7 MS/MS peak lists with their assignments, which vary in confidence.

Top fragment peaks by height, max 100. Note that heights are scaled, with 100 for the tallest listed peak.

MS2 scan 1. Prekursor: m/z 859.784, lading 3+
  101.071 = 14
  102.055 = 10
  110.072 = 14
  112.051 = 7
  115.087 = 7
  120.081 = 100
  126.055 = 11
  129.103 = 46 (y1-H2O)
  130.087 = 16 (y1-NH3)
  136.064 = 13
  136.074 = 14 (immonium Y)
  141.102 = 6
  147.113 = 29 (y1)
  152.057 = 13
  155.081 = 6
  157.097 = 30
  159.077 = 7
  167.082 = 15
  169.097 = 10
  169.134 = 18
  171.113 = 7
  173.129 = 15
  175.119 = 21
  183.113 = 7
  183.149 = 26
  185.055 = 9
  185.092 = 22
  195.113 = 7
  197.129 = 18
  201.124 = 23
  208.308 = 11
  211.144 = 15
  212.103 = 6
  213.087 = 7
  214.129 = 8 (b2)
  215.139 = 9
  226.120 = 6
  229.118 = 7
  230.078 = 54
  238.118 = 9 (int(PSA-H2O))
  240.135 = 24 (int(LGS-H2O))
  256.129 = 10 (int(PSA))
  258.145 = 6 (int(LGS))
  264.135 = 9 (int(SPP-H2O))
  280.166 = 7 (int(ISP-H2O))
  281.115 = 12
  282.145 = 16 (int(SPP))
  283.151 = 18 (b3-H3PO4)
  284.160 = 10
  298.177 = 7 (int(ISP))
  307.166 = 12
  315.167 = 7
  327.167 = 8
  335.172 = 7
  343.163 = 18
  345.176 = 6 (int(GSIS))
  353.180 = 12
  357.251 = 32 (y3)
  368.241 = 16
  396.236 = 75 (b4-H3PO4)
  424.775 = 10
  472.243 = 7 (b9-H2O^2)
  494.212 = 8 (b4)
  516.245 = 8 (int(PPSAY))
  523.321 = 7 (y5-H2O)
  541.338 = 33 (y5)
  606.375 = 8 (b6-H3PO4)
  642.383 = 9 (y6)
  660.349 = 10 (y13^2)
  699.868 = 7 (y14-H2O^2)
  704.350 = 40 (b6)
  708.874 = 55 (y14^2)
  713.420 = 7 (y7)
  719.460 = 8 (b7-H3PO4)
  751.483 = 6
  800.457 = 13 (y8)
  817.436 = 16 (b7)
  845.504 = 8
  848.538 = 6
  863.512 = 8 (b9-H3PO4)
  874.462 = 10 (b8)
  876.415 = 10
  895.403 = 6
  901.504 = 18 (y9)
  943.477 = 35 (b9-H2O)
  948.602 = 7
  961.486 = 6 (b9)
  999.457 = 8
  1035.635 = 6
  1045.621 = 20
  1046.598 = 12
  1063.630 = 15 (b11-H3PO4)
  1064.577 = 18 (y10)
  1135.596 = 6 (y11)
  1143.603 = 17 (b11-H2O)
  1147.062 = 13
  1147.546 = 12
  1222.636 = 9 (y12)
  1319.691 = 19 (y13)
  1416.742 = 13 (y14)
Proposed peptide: RGS(+79.97)IPLLGSISPPSAYTSATPSPIK, confident
Protein's organism: Neurospora crassa

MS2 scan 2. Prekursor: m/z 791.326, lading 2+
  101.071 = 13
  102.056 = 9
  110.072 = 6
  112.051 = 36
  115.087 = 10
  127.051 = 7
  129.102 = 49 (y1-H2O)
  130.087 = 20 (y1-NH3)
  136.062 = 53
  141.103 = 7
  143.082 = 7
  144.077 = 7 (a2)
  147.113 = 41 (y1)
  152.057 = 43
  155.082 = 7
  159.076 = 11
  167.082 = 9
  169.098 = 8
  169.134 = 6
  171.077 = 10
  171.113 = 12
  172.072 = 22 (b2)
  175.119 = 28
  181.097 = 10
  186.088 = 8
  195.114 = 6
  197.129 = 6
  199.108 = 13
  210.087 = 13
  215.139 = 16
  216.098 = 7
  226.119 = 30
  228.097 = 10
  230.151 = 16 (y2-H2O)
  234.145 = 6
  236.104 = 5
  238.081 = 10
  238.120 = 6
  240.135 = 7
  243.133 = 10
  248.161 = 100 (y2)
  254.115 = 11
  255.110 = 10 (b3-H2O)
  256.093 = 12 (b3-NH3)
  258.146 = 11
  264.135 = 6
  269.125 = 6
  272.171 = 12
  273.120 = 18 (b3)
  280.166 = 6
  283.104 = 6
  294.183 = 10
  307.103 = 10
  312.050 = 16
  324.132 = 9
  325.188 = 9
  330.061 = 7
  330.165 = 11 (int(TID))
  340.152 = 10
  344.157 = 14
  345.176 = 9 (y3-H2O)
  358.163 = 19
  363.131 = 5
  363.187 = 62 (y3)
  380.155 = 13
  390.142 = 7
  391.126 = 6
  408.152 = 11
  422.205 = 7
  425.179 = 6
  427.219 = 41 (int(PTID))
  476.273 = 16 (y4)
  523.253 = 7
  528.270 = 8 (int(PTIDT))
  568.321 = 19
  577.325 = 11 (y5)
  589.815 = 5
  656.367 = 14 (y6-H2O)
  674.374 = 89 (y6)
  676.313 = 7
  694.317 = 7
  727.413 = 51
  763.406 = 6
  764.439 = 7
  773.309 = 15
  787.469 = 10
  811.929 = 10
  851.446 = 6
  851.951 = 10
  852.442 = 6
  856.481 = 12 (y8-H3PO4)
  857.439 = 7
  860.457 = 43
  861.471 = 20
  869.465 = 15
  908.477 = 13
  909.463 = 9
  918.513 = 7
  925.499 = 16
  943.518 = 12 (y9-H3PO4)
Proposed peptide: NGTS(+79.97)TSS(+79.97)LPTIDTK, likely / NGTST(+79.97)SS(+79.97)LPTIDTK, unlikely / NGTS(+79.97)TS(+79.97)SLPTIDTK, unlikely
Protein's organism: Neurospora crassa

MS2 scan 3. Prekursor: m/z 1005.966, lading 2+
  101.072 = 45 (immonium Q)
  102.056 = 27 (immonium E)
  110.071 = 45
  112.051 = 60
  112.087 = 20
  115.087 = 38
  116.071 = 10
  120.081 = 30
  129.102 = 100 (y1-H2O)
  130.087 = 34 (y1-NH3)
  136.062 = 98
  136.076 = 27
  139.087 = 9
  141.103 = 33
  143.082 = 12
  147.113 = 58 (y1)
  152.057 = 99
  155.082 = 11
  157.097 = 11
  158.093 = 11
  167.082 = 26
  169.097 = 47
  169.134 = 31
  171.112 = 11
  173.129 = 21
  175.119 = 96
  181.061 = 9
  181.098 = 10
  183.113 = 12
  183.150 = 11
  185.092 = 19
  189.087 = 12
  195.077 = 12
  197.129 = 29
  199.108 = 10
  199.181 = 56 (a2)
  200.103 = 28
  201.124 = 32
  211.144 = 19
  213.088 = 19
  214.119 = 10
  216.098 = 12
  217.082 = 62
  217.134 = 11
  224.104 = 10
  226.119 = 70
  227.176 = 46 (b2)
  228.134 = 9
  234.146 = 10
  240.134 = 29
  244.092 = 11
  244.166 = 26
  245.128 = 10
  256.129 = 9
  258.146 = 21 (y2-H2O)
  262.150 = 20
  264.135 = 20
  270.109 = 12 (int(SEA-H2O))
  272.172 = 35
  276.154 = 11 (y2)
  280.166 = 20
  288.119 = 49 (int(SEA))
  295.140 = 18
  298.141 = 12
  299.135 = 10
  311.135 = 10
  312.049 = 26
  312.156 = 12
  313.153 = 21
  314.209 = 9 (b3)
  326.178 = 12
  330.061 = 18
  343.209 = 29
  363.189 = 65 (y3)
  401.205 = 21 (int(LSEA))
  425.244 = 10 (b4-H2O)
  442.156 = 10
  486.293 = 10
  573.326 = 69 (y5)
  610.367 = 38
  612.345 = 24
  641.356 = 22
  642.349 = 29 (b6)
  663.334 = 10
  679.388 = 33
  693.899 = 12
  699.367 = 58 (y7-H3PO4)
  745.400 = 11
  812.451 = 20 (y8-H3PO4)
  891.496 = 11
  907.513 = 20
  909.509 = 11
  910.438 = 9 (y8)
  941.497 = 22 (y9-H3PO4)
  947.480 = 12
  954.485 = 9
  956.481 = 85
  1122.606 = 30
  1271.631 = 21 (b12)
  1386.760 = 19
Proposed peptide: LLSEAQSDQELGS(+79.97)PISEK, confident
Protein's organism: Neurospora crassa

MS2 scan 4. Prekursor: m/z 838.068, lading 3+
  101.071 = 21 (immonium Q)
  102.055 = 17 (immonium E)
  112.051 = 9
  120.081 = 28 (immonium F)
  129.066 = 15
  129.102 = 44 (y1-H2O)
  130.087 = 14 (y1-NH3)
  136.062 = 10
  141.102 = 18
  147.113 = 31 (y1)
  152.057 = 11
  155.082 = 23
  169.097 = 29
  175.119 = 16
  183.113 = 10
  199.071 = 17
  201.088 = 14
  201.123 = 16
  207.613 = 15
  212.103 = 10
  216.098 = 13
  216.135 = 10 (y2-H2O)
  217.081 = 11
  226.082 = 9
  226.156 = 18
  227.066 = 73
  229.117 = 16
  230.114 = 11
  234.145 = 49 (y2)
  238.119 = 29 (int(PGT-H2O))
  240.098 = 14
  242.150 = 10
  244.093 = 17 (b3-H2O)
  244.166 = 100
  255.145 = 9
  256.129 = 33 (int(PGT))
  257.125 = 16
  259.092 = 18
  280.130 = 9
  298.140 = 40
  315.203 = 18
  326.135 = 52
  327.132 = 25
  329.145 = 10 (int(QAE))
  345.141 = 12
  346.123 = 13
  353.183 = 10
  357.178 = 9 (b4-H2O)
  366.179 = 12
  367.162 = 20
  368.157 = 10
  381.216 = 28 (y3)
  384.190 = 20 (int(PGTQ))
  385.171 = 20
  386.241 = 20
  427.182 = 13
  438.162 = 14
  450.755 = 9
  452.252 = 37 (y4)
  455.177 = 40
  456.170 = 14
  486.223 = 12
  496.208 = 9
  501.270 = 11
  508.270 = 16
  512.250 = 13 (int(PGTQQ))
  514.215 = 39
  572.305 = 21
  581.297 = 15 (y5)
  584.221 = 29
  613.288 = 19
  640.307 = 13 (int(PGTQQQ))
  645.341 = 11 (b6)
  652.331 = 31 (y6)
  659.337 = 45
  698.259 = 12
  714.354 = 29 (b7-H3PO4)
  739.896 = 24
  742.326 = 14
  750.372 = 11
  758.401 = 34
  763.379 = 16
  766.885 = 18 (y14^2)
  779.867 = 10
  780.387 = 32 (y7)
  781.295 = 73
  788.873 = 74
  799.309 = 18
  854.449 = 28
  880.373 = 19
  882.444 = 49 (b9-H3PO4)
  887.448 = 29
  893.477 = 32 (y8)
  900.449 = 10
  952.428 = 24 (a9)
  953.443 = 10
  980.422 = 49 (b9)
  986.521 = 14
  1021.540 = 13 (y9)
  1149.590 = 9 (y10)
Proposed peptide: SSSLNRS(+79.97)PAPGTQQQIQAEAFSK, likely / S(+79.97)SSLNRSPAPGTQQQIQAEAFSK, unlikely / SS(+79.97)SLNRSPAPGTQQQIQAEAFSK, unlikely
Protein's organism: Neurospora crassa

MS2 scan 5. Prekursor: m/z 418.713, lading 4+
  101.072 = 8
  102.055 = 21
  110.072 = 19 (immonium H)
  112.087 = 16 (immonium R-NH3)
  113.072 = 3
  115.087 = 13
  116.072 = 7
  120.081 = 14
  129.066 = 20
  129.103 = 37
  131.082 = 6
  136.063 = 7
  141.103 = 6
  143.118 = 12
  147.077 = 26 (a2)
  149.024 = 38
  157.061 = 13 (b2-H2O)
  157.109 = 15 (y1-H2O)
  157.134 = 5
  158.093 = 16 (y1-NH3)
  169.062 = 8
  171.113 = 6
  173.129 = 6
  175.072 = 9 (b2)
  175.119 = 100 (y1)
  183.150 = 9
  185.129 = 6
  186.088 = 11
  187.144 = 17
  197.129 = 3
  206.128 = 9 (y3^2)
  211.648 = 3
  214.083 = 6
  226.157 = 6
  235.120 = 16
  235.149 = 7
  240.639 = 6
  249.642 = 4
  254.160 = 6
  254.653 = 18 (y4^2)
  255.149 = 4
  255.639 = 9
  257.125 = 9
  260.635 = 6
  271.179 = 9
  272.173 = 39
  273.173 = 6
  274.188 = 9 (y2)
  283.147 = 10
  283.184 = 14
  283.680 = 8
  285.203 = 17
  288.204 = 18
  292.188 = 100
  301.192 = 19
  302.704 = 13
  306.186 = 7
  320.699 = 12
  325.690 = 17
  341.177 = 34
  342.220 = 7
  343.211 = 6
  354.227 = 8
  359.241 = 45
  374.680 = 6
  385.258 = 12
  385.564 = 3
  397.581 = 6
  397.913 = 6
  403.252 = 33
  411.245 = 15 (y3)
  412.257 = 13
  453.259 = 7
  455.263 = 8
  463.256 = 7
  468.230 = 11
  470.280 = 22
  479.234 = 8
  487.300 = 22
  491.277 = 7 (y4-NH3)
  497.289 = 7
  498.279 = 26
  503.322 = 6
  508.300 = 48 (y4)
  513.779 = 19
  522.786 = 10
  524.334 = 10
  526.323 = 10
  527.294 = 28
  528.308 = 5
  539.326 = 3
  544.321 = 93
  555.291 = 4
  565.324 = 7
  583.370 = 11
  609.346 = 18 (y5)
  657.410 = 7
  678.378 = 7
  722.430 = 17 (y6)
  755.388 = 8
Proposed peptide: SSAGRNS(+79.97)PLLTPHVR, probable
Protein's organism: Neurospora crassa

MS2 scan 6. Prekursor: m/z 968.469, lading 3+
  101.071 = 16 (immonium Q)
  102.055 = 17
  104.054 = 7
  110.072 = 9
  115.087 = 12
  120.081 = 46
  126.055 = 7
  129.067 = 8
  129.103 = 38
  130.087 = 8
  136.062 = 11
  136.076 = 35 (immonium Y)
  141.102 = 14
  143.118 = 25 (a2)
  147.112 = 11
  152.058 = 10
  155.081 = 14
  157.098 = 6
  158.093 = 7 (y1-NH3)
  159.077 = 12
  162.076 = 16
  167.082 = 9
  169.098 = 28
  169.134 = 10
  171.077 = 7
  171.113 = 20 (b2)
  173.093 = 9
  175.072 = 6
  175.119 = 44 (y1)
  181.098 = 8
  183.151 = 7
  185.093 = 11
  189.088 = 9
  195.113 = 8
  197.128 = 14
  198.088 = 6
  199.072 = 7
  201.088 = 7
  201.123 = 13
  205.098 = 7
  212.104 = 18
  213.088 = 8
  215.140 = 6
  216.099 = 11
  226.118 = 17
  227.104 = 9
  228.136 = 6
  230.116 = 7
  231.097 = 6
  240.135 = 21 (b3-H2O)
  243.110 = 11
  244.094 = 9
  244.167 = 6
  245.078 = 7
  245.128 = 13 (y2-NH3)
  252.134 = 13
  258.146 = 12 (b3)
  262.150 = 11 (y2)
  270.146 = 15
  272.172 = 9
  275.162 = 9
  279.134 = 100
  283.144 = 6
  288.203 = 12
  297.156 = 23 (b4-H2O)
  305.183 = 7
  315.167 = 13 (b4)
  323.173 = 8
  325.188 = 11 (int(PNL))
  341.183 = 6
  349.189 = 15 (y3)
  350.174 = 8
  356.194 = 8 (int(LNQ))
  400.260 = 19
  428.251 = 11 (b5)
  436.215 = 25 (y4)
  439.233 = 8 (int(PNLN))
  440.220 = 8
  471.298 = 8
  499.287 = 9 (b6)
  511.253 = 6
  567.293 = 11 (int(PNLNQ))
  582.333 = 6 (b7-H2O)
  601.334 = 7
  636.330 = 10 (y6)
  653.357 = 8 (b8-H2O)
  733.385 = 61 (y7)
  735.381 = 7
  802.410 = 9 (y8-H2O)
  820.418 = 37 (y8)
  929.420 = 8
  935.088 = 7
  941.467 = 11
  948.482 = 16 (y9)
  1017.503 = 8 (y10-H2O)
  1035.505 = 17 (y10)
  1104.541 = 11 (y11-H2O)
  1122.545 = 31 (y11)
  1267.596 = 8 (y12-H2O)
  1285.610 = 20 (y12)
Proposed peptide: GLSGIATAST(+79.97)PNLNQLYSSQSPSLSSSR, possible / GLSGIATAS(+79.97)TPNLNQLYSSQSPSLSSSR, unlikely / GLSGIAT(+79.97)ASTPNLNQLYSSQSPSLSSSR, unlikely
Protein's organism: Neurospora crassa

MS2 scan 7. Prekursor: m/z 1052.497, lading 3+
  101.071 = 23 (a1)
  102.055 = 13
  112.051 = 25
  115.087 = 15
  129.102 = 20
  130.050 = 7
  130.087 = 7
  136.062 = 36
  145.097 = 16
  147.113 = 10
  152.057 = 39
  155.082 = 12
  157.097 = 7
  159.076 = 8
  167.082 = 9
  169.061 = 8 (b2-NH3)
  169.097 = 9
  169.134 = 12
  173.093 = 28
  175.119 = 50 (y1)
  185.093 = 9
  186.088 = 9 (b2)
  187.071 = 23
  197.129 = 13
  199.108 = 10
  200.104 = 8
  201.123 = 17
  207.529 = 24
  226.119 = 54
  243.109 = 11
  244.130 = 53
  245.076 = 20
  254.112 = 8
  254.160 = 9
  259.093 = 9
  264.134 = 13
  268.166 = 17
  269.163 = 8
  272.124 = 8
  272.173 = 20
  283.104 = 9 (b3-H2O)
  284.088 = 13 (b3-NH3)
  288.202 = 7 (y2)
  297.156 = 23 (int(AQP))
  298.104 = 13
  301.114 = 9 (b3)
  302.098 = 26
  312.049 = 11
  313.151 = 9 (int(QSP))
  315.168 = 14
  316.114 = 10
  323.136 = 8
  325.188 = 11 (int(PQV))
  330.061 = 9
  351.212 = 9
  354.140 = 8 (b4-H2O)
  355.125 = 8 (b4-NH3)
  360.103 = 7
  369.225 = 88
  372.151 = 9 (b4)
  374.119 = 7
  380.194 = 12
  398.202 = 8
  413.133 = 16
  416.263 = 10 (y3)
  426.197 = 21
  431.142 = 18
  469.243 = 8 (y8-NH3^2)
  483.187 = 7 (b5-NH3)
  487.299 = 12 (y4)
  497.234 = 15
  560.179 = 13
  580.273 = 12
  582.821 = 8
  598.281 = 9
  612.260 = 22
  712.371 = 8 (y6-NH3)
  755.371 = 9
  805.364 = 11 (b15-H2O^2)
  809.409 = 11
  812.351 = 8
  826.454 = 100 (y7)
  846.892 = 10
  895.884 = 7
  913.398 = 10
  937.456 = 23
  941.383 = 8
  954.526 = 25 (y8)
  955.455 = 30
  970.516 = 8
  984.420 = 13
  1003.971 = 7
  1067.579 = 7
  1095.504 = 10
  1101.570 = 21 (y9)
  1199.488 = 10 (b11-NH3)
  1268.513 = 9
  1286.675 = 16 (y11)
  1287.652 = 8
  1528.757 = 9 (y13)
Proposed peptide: QGDAQPRS(+79.97)PAQSPQVNQGQFQPNQAQIR, possible / QGDAQPRSPAQS(+79.97)PQVNQGQFQPNQAQIR, possible
Protein's organism: Neurospora crassa

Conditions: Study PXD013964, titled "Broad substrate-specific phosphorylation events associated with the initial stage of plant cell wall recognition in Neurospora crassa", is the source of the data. Sample origin: Neurospora crassa. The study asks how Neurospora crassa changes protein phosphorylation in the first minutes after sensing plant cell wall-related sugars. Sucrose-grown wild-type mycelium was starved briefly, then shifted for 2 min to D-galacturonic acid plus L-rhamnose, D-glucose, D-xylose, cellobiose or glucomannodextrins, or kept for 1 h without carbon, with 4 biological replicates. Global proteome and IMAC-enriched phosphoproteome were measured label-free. The protease here was trypsin. Recorded on Q Exactive.